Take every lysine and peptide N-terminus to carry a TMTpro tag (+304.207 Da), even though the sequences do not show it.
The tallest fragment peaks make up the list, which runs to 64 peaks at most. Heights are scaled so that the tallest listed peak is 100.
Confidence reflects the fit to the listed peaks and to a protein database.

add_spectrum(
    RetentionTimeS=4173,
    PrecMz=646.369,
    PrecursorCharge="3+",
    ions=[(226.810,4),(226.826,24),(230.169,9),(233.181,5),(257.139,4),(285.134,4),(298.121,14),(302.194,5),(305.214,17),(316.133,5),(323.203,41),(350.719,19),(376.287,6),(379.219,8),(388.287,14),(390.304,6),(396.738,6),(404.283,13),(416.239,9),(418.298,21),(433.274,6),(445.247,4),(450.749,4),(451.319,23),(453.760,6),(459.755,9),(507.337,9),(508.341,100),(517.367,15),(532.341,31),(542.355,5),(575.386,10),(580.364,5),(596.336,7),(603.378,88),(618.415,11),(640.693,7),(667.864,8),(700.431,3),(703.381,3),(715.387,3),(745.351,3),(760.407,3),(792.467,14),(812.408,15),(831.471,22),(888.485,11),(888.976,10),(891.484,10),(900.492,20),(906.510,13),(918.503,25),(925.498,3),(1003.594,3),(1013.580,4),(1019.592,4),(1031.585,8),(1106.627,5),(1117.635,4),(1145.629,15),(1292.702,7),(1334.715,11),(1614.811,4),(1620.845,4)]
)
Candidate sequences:
#1 LNAPMSLNFHGK (prob. 99%)
Molecular formula: C75[13C]14H143N19[15N]4O22S | Calculated monoisotopic mass: 1936.0850 Da | Intensity explained: 70% | Protein: Uncharacterized protein (Bd2436, Q6MKF8)
Marked peaks:
| m/z | ion |
|---|---|
| 451.32 | y_1 |
| 508.34 | y_2 |
| 323.20 | y_3²⁺ |
| 792.47 | y_4 |
| 396.74 | y_4²⁺ |
| 906.51 | y_5 |
| 453.76 | y_5²⁺ |
| 1019.59 | y_6 |
| 1106.63 | y_7 |
| 1334.72 | y_9 |
| 667.86 | y_9²⁺ |
| 703.38 | y_10²⁺ |
| 760.41 | y_11²⁺ |
| 418.30 | b_1 |
| 532.34 | b_2 |
| 603.38 | b_3 |
| 700.43 | b_4 |
| 831.47 | b_5 |
| 918.50 | b_6 |
| 1031.59 | b_7 |
| 1145.63 | b_8 |
| 1292.70 | b_9 |
| 715.39 | b_10²⁺ |
| 445.25 | y_5-NH3²⁺ |
| 900.49 | b_6-H2O |
| 1013.58 | b_7-H2O |
| 390.30 | a_1 |
| 575.39 | a_3 |
| 1003.59 | a_7 |
| 1117.64 | a_8 |
| 640.69 | precursor-NH3³⁺ |
| 257.14 | internal-FH-CO |
| 285.13 | internal-FH |
| 298.12 | internal-PMS-H2O |
| 316.13 | internal-PMS |
| 305.21 | whole tag |

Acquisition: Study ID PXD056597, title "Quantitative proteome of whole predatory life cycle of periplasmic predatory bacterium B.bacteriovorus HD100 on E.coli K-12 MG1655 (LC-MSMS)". Sample species: Bdellovibrio bacteriovorus HD100. Experimental condition: strain: HD100 and K-12 MG1655; material: cell pellet; genotype: wild type; medium: Ca/HEPES buffer. The digestion used trypsin. Measured on Orbitrap Fusion Lumos.